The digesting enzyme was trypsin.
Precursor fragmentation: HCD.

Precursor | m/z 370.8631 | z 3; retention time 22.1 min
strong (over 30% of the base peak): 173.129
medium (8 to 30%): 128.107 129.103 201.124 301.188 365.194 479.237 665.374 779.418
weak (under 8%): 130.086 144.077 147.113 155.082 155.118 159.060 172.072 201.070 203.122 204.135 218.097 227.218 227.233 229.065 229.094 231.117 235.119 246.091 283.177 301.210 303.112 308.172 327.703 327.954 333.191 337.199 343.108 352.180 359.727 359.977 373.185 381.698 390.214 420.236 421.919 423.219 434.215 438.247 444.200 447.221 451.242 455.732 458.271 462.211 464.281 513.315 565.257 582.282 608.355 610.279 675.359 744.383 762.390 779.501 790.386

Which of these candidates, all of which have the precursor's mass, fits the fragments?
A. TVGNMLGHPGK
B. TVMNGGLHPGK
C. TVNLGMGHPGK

Option B. Compare the matched b and y ions: 7 for A, 11 for B and 6 for C.

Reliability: 0.99
Peak assignments:
- 147.113: y1 +K
- 204.135: y2 +G
- 301.188: y3 +P
- 438.247: y4 +H
- 608.355: y6 +GL
- 665.374: y7 +G
- 333.191: y7++
- 779.418: y8 +N
- 390.214: y8++
- 455.732: y9++ +M
- 201.124: b2 +TV
- 129.103: y1-H2O
- 130.086: y1-NH3
- 283.177: y3-H2O
- 420.236: y4-H2O
- 762.390: y8-NH3
- 381.698: y8-NH3++
- 447.221: y9-NH3++
- 173.129: a2
- 144.077: NG-CO internal
- 155.082: PG internal
- 172.072: NG internal
- 203.122: VM-CO internal
- 218.097: MN-CO internal
- 229.094: NGG internal
- 231.117: VM internal
- 235.119: HP internal
- 246.091: MN internal
- 303.112: MNG internal
- 308.172: GLH internal
- 365.194: GGLH internal